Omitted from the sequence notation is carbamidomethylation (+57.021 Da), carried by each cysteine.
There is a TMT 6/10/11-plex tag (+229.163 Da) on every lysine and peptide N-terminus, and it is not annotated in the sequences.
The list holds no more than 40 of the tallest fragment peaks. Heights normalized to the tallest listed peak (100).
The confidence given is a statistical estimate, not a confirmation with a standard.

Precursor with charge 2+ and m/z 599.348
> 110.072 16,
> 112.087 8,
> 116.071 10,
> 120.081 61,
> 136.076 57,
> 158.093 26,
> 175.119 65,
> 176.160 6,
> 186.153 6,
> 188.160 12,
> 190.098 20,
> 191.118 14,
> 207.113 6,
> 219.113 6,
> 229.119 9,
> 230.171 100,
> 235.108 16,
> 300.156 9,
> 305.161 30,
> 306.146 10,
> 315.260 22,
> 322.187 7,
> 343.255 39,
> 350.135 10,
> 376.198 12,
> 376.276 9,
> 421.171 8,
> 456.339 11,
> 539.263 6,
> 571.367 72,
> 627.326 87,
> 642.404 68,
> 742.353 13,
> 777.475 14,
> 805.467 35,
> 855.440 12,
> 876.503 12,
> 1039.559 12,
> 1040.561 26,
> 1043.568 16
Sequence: LIDAYAFR [0.99]
Modifications: only the fixed ones | Molecular formula: C54[13C]4H89N12[15N]O14 | Cleavages seen: 7 of 7 | Protein match: Phosphorylase b kinase gamma catalytic chain, skeletal muscle/heart isoform (Phkg1, P07934) | Measured neutral mass: 1196.681 Da
Peak labels: tag ion = 230.17; y5 = 627.33; b3 = 571.37; b4 = 642.40; y1 = 175.12; imm F = 120.08; imm Y = 136.08; b1 = 343.26; b5 = 805.47; y2-NH3 = 305.16; y1-NH3 = 158.09; a1 = 315.26; internal-AY = 235.11; a5 = 777.48; internal-AF-CO = 191.12; y6 = 742.35; y7 = 855.44; y3-NH3 = 376.20; b6 = 876.50; b2 = 456.34; internal-DAY = 350.14; internal-AYA = 306.15; internal-IDA = 300.16; internal-ID = 229.12; imm R-NH3 = 112.09; internal-DAYA = 421.17; y2 = 322.19; internal-AY-CO = 207.11; internal-AF = 219.11; y4-NH3 = 539.26

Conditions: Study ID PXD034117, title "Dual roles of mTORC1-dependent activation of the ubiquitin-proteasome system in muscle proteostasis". The sample was prepared from Mus musculus. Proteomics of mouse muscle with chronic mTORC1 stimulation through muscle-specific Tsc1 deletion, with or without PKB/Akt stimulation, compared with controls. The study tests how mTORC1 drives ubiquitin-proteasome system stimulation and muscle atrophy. The sample: material: skeletal muscle. Proteolytic enzyme: trypsin. The mass spectrometer used for acquisition was Q Exactive HF.